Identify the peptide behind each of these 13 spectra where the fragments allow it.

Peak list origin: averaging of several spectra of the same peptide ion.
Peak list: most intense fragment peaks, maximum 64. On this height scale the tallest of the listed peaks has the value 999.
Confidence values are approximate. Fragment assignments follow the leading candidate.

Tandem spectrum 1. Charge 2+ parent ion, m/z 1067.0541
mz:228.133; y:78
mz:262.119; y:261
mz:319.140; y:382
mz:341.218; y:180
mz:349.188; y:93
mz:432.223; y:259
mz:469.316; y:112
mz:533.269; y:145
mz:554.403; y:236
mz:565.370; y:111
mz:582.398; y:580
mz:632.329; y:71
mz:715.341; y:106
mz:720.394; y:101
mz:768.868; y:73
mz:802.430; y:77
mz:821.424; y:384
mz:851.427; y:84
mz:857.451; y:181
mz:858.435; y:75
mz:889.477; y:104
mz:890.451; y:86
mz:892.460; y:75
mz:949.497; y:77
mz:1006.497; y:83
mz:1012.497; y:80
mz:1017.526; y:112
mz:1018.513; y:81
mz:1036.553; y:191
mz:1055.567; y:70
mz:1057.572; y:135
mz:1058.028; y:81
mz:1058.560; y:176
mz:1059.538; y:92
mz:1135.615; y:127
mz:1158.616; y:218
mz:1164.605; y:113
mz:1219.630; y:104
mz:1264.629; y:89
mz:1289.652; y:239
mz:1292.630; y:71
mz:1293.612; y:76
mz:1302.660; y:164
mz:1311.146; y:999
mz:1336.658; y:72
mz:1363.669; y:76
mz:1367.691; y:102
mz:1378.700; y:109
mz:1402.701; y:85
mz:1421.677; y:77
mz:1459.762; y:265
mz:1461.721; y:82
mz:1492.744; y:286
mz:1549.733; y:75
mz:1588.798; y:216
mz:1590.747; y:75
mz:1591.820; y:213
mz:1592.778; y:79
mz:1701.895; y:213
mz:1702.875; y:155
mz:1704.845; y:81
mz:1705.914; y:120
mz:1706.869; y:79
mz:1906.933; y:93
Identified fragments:
  720.394 y7
  857.451 y8
  1057.572 y10
  1158.616 y11
  1289.652 y12
  1459.762 y14
  1588.798 y15
  1701.895 y16
  262.119 b2
  319.140 b3
  432.223 b4
  632.329 y6-NH3
  1059.538 b10-NH3
  1058.028 p-H2O(2+)
  1058.560 p-NH3(2+)
  1702.875 y16 M+1
Likeliest peptide: NFGIIEGLMTTVHATTATQK - 0.99

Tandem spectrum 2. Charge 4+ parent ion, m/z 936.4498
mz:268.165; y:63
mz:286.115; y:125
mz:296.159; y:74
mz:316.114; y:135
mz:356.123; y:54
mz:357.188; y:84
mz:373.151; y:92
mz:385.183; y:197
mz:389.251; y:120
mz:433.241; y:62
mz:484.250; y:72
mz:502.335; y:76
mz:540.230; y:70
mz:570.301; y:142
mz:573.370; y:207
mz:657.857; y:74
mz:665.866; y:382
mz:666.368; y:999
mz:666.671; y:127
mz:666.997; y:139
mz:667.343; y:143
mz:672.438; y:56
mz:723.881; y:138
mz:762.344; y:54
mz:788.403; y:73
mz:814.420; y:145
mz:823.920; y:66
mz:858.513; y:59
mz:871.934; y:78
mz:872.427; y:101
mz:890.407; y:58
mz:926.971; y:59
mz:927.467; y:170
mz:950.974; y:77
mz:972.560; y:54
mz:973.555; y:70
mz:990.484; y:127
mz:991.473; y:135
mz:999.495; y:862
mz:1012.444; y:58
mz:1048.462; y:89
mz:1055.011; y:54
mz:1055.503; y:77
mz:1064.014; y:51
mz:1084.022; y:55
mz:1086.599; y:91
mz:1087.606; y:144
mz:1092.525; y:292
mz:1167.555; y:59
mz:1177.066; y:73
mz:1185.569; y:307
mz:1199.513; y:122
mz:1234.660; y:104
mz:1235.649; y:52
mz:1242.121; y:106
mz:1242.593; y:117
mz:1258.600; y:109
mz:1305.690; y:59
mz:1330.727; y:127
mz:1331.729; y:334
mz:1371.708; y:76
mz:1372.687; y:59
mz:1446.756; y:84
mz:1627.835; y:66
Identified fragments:
  433.241 y4
  570.301 y5
  1087.606 y9
  1234.660 y10
  1305.690 y11
  1627.835 y14
  814.420 y14(2+)
  871.934 y15(2+)
  950.974 y17(2+)
  999.495 y18(2+)
  666.671 y18(3+)
  1064.014 y19(2+)
  1092.525 y20(2+)
  1185.569 y21(2+)
  1242.121 y22(2+)
  666.368 y6-NH3
  990.484 y18-H2O(2+)
  1055.011 y19-H2O(2+)
  1055.503 y19-NH3(2+)
  1084.022 y20-NH3(2+)
  1177.066 y21-NH3(2+)
  268.165 internal-GPI
  357.188 internal-IWG
  373.151 internal-WGE
  666.997 y18(3+) M+1
  667.343 y18(3+) M+2
  872.427 y15(2+) M+1
  1235.649 y10 M+1
Likeliest peptide: N[Deamidated]GN[Deamidated]VVDYQTGPIIWGEPGTN[Deamidated]GQHAFYQLIHQGTK - 0.90

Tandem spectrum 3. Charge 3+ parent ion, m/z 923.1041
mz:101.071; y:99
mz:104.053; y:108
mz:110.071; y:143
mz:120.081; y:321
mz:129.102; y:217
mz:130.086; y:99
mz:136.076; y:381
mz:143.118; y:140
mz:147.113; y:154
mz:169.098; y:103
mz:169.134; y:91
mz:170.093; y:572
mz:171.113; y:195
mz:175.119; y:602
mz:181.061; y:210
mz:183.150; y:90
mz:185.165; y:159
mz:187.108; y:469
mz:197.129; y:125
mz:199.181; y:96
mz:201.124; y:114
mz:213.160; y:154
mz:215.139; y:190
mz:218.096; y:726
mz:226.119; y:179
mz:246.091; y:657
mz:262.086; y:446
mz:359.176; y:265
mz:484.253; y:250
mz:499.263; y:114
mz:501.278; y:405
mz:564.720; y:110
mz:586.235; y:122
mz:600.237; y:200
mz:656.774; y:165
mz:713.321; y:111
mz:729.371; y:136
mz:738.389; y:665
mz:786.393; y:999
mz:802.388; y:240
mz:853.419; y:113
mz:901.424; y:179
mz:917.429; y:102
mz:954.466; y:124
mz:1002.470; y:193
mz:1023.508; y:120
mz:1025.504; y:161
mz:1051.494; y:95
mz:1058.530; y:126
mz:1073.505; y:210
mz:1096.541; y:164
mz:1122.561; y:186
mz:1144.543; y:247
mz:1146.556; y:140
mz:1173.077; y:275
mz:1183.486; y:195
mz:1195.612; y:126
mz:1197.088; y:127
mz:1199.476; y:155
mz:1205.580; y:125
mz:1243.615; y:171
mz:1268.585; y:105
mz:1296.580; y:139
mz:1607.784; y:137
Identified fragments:
  175.119 y1
  501.278 y4
  729.371 y6
  786.393 y7
  901.424 y8
  1002.470 y9
  1073.505 y10
  1144.543 y11
  1243.615 y12
  246.091 b2
  359.176 b3
  484.253 y4-NH3
  218.096 a2
  917.429 p-NH3(3+)
  101.071 imm. Q
  104.053 imm. M
Likeliest peptide: NMITGAAQMDGAILVVAATDGPMPQTR with a potassium ion in place of a proton (+37.956 Da) (unlocalised) - 0.90

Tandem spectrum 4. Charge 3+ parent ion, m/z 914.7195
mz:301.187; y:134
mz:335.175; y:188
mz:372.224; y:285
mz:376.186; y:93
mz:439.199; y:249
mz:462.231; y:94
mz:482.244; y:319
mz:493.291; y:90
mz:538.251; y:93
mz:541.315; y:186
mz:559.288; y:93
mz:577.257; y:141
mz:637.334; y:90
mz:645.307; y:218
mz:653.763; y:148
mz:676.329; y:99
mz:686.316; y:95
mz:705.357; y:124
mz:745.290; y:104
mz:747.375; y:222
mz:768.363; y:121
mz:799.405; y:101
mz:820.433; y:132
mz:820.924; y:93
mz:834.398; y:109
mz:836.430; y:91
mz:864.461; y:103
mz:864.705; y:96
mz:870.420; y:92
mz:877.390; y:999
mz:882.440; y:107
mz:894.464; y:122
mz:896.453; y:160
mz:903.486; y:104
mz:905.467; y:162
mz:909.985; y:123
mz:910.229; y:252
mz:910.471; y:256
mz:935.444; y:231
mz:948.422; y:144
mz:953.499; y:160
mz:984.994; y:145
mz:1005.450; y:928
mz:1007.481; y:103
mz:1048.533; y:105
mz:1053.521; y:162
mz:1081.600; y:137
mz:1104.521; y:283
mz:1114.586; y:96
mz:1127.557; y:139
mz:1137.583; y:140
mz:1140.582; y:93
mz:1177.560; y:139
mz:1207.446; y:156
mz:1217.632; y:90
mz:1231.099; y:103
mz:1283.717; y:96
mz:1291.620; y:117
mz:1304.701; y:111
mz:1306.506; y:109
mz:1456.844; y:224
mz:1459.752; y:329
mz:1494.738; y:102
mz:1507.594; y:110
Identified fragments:
  877.390 y8
  439.199 y8(2+)
  948.422 y9
  1005.450 y10
  1104.521 y11
  768.363 y16(2+)
  1207.446 b11
  1306.506 b12
  1507.594 b15
Likeliest peptide: NVGSFDNN[Deamidated]DENVGSGMVGAPAC[Carbamidomethyl]GDVMK - 0.25; or NVGSFDN[Deamidated]NDENVGSGMVGAPAC[Carbamidomethyl]GDVMK - 0.25; or N[Deamidated]VGSFDNNDENVGSGMVGAPAC[Carbamidomethyl]GDVMK - 0.20; or NVGSFDNNDEN[Deamidated]VGSGMVGAPAC[Carbamidomethyl]GDVMK - 0.20
The fragments leave the site open.

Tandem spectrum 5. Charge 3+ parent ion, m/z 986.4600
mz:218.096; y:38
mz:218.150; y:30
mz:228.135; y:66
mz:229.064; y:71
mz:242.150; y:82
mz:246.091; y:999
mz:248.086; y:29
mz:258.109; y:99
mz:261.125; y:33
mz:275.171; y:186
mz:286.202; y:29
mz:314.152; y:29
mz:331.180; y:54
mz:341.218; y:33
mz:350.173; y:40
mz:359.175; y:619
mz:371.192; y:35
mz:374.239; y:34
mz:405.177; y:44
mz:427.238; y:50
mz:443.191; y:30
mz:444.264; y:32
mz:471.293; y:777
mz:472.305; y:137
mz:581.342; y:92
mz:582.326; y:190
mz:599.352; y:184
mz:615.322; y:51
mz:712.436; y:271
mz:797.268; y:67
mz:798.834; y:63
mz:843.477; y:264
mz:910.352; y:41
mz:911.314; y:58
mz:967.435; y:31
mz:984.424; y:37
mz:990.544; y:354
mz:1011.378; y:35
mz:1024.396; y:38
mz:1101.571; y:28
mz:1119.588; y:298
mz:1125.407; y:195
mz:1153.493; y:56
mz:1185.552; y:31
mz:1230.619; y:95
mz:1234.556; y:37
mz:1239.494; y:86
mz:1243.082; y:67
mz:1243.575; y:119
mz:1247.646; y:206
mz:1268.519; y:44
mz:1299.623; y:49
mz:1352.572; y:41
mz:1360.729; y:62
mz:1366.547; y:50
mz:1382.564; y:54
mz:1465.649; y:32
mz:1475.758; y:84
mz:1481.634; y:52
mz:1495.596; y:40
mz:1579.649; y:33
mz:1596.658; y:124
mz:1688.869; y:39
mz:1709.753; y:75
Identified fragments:
  218.150 y2
  275.171 y3
  374.239 y4
  471.293 y5
  599.352 y6
  712.436 y7
  843.477 y8
  990.544 y9
  1119.588 y10
  1247.646 y11
  1360.729 y12
  1475.758 y13
  246.091 b2
  359.175 b3
  967.435 b9
  1153.493 b11
  1268.519 b12
  984.424 b18(2+)
  582.326 y6-NH3
  1101.571 y10-H2O
  1230.619 y11-NH3
  615.322 y11-H2O(2+)
  1234.556 y23-H2O(2+)
  229.064 b2-NH3
  218.096 a2
  331.180 a3
  228.135 internal-NI
  242.150 internal-IQ
  258.109 internal-QE
  341.218 internal-NII
  371.192 internal-IQE
  405.177 internal-QEF
Likeliest peptide: MNIIN[Deamidated]GGEHADN[Deamidated]N[Deamidated]VDIQEFMIQPVGAK - 0.99

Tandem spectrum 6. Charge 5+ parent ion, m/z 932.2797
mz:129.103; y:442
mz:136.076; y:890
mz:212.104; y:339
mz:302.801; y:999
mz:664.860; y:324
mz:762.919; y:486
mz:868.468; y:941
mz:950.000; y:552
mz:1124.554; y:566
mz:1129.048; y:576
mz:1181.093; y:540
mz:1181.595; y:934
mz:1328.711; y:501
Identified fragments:
  1328.711 y12
  664.860 y12(2+)
  762.919 y14(2+)
  1124.554 b21(2+)
  1181.093 b22(2+)
  129.103 y1-H2O
  136.076 imm. Y
  1181.595 b22(2+) M+1
Likeliest peptide: MREIADSIGAYLFVDMAHVAGLVAAGVYPN[Deamidated]PVPHAHVVTTTTHK - 0.60

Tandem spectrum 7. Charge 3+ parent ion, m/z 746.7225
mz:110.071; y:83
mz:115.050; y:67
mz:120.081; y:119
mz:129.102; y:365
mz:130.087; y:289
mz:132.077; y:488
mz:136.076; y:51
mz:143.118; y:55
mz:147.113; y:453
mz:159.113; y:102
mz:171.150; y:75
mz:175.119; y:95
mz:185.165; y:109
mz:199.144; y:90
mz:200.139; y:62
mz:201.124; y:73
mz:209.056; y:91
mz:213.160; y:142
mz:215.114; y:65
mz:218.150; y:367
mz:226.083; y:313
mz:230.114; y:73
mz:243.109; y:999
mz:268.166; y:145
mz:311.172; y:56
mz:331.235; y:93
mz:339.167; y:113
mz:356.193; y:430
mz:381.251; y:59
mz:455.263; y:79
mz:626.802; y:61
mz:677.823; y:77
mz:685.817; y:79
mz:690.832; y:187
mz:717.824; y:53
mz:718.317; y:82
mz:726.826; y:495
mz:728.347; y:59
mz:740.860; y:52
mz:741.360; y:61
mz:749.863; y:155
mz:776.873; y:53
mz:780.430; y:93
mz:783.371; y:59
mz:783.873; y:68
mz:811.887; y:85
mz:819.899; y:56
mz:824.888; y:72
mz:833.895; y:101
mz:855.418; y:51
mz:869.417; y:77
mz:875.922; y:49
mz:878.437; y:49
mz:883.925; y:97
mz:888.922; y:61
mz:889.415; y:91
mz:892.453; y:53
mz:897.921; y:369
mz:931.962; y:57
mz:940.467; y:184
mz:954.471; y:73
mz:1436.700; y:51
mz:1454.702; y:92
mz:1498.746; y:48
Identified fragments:
  147.113 y1
  218.150 y2
  331.235 y3
  749.863 y15(2+)
  892.453 y18(2+)
  243.109 b2
  356.193 b3
  455.263 b4
  129.102 y1-H2O
  130.087 y1-NH3
  200.139 y2-H2O
  201.124 y2-NH3
  740.860 y15-H2O(2+)
  741.360 y15-NH3(2+)
  226.083 b2-NH3
  339.167 b3-NH3
  215.114 a2
  171.150 internal-VV-CO
  185.165 internal-LV-CO
  199.144 internal-VV
  213.160 internal-LV
  230.114 internal-TAG
  120.081 imm. F
Likeliest peptide: NQLVVSVPSGNFGDLTAGLLAK + a potassium ion in place of a proton (+37.956 Da) (site open) - 0.90

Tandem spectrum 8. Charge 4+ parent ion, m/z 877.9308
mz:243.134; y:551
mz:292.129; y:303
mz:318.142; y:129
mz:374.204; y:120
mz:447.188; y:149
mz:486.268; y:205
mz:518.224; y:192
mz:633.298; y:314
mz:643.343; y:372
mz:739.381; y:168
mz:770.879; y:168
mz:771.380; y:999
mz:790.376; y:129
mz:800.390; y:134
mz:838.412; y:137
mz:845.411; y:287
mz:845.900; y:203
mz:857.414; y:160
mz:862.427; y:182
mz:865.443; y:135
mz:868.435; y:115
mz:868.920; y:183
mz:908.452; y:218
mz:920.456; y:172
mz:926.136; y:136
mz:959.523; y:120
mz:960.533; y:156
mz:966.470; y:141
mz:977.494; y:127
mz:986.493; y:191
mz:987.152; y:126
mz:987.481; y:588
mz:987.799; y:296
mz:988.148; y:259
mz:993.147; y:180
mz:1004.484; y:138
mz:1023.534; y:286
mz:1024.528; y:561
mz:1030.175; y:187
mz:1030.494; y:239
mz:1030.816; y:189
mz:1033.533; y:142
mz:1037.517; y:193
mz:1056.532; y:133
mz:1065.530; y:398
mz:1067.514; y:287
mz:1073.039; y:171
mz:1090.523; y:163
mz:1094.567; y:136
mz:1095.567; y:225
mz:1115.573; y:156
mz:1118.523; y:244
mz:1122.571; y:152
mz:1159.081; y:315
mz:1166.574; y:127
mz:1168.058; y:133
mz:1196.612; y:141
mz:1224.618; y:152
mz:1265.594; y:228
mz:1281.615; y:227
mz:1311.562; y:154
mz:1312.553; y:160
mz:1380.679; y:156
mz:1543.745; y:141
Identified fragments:
  486.268 y5
  633.298 y6
  987.481 y10
  1115.573 y11
  908.452 y19(2+)
  986.493 y21(2+)
  1065.530 y23(2+)
  800.390 b7
  857.414 b8
  1004.484 b9
  977.494 y21-H2O(2+)
  1033.533 y23-CH4SO(2+)
  1056.532 y23-H2O(2+)
  838.412 b16-H2O(2+)
  1281.615 b26-NH3(2+)
Likeliest peptide: NRELSAEGFN[Deamidated]FIGTGVSGGEEGALKGPSIM[Oxidation]PGGQK - 0.90

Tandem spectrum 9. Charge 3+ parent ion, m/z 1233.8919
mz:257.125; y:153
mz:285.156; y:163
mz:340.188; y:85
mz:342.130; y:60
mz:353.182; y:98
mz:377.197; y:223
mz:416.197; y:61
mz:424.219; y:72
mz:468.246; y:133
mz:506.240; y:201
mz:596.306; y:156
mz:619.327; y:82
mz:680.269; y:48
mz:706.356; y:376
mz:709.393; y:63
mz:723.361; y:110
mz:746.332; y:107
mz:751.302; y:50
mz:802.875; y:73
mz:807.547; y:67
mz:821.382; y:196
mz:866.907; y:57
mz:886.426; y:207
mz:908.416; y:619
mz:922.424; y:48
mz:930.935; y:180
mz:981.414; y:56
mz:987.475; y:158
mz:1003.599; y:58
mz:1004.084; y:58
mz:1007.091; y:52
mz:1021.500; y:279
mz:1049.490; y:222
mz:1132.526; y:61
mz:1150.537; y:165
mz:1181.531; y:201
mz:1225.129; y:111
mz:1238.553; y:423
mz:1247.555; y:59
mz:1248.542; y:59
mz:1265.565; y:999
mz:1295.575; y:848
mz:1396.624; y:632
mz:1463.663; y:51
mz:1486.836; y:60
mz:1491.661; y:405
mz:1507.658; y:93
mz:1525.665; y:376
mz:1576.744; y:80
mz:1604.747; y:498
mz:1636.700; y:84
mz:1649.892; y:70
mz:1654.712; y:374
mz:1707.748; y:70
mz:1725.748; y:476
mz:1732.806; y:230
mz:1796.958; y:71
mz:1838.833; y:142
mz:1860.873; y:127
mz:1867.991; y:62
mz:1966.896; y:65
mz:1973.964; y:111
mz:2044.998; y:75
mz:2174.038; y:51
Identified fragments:
  377.197 y3
  506.240 y4
  619.327 y5
  706.356 y6
  821.382 y7
  908.416 y8
  1021.500 y9
  1181.531 y10
  1238.553 y11
  1295.575 y12
  1396.624 y13
  1525.665 y14
  1654.712 y15
  1725.748 y16
  1838.833 y17
  285.156 b3
  416.197 b4
  723.361 b7
  886.426 b8
  1049.490 b9
  1150.537 b10
  1265.565 b11
  1491.661 b13
  746.332 b13(2+)
  1604.747 b14
  802.875 b14(2+)
  1732.806 b15
  866.907 b15(2+)
  1507.658 y14-H2O
  1636.700 y15-H2O
  1707.748 y16-H2O
  353.182 b7-H2O(2+)
  1132.526 b10-H2O
  1247.555 b11-H2O
  1248.542 b11-NH3
  922.424 b16-H2O(2+)
  1463.663 a13
  1576.744 a14
  340.188 internal-PEI
  342.130 internal-DPE
  468.246 internal-PEIQ
Likeliest peptide: NAVMVAHYYTDPEIQQ[Deamidated]LAEETGGC[Carbamidomethyl]ISDSLEMAR - 0.90; or NAVMVAHYYTDPEIQ[Deamidated]QLAEETGGC[Carbamidomethyl]ISDSLEMAR - 0.05
The fragments leave the site open.

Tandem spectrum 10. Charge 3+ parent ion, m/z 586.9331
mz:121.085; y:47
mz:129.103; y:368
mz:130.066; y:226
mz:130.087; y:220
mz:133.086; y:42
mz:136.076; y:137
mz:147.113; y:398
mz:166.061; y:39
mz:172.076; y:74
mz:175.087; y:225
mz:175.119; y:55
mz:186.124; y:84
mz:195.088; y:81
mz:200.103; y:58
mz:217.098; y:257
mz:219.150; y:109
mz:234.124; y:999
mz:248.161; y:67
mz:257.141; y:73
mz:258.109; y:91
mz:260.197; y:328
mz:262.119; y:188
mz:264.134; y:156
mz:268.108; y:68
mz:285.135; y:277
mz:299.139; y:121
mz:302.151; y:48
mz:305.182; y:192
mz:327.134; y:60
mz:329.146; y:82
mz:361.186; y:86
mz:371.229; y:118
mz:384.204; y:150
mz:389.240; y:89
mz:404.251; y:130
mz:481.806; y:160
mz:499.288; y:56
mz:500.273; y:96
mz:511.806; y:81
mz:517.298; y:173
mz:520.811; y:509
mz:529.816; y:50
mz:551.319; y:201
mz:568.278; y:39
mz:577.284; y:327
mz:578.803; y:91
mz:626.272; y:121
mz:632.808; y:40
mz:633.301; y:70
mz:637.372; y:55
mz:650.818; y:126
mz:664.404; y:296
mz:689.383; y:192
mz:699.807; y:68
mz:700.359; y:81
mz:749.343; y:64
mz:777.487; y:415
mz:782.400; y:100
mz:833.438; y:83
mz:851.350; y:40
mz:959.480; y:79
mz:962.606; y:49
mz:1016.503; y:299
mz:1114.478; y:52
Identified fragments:
  147.113 y1
  260.197 y2
  389.240 y3
  517.298 y4
  689.383 y6
  833.438 y8
  626.272 y12(2+)
  699.807 y13(2+)
  749.343 y14(2+)
  262.119 b2
  361.186 b3
  129.103 y1-H2O
  130.087 y1-NH3
  371.229 y3-H2O
  499.288 y4-H2O
  500.273 y4-NH3
  959.480 y10-H2O
  1016.503 y11-H2O
  234.124 a2
  329.146 internal-AQE
Likeliest peptide: NFVFH[Phospho]GGSGSTAQEIK - 0.99

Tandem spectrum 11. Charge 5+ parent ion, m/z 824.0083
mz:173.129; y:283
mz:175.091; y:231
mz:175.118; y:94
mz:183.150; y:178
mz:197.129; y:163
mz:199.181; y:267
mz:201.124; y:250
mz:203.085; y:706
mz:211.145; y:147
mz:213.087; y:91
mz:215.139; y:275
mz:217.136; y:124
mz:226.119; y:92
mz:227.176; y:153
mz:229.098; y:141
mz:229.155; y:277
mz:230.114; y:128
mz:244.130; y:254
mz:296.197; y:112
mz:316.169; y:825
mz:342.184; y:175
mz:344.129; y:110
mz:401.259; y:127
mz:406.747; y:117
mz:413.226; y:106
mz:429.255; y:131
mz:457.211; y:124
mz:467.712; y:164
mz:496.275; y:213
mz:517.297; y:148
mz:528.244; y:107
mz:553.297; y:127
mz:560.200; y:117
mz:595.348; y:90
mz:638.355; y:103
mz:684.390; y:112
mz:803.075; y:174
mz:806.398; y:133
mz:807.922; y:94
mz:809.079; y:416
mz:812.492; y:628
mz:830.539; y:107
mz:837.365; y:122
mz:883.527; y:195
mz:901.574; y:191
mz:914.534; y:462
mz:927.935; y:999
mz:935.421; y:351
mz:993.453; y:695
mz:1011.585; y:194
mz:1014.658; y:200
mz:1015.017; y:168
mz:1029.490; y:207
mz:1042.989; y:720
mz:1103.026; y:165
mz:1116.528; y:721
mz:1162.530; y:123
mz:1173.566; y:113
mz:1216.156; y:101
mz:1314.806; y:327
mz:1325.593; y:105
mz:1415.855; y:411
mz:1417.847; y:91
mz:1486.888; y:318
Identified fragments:
  517.297 y5
  812.492 y8
  406.747 y8(2+)
  883.527 y9
  1011.585 y11
  806.398 b15(2+)
  927.935 b18(2+)
  993.453 b19(2+)
  1042.989 b20(2+)
  1116.528 b21(2+)
  201.124 y2-NH3
  230.114 internal-TGA
  296.197 internal-PVV
  496.275 internal-PVVAE
  595.348 internal-PVVAEV
Likeliest peptide: NAADEDRDALRAALEGADMVFIAAGMGGGTGTGAAPVVAEVAK - 0.60

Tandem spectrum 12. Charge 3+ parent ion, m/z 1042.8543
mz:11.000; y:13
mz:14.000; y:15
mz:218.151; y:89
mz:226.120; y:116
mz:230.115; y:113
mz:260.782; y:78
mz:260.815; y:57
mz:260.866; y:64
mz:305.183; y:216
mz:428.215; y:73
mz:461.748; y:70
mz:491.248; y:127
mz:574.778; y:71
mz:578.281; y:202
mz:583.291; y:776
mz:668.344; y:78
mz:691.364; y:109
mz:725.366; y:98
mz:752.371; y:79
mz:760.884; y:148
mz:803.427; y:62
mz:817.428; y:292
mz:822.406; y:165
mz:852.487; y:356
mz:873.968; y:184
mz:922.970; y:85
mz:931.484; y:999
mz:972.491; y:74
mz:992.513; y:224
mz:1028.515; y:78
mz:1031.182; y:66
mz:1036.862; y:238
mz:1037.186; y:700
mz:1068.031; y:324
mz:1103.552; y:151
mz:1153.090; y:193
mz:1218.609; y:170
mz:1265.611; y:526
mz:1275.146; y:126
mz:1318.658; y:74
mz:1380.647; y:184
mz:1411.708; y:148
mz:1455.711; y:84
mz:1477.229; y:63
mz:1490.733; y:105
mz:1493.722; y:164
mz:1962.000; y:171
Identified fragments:
  218.151 y2
  305.183 y3
  491.248 y5
  578.281 y6
  691.364 y7
  822.406 y8
  992.513 y10
  1265.611 y13
  1380.647 y14
  1493.722 y15
  1962.000 y20
  461.748 b8(2+)
  583.291 b11(2+)
  668.344 b13(2+)
  725.366 b14(2+)
  760.884 b15(2+)
  817.428 b16(2+)
  873.968 b17(2+)
  931.484 b18(2+)
  1068.031 b21(2+)
  1103.552 b22(2+)
  1153.090 b23(2+)
  1218.609 b24(2+)
  1275.146 b25(2+)
  1318.658 b26(2+)
  1411.708 b28(2+)
  1490.733 b30(2+)
  972.491 y20-H2O(2+)
  574.778 b11-NH3(2+)
  752.371 b15-NH3(2+)
  922.970 b18-NH3(2+)
  1036.862 p-H2O(3+)
  1037.186 p-NH3(3+)
Likeliest peptide: NPRPTRAEAGDVANAILDGTDAVMLSGESAK - 0.99

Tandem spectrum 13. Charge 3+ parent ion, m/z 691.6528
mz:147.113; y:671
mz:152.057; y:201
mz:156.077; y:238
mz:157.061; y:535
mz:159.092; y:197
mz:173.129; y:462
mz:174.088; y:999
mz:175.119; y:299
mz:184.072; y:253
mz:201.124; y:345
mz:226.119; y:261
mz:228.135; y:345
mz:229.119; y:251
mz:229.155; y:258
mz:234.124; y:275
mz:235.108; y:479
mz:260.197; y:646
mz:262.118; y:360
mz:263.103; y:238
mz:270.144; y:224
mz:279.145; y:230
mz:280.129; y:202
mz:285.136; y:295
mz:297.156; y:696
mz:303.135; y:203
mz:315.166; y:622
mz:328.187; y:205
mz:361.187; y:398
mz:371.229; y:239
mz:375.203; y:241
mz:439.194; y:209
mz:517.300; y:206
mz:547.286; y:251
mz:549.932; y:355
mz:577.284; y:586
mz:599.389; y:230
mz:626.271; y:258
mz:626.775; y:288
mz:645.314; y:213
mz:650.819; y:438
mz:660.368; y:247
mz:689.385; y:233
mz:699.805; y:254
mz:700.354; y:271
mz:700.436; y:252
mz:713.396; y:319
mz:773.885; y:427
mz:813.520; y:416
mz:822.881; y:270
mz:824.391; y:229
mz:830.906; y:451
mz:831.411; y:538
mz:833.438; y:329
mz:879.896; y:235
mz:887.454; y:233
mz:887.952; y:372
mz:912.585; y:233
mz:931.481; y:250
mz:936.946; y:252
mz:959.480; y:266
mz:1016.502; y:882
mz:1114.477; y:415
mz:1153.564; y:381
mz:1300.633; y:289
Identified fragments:
  147.113 y1
  260.197 y2
  517.300 y4
  689.385 y6
  833.438 y8
  626.271 y12(2+)
  699.805 y13(2+)
  822.881 y15(2+)
  879.896 y16(2+)
  315.166 b3
  371.229 y3-H2O
  959.480 y10-H2O
  1016.502 y11-H2O
  184.072 b2-H2O
  297.156 b3-H2O
  174.088 a2
  361.187 internal-NFV
  375.203 internal-LNF
  626.775 y12(2+) M+1
Likeliest peptide: NSLNFVFH[Phospho]GGSGSTAQEIK - 0.99

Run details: The sample originates from Escherichia coli. The data were collected using HCD fragmentation.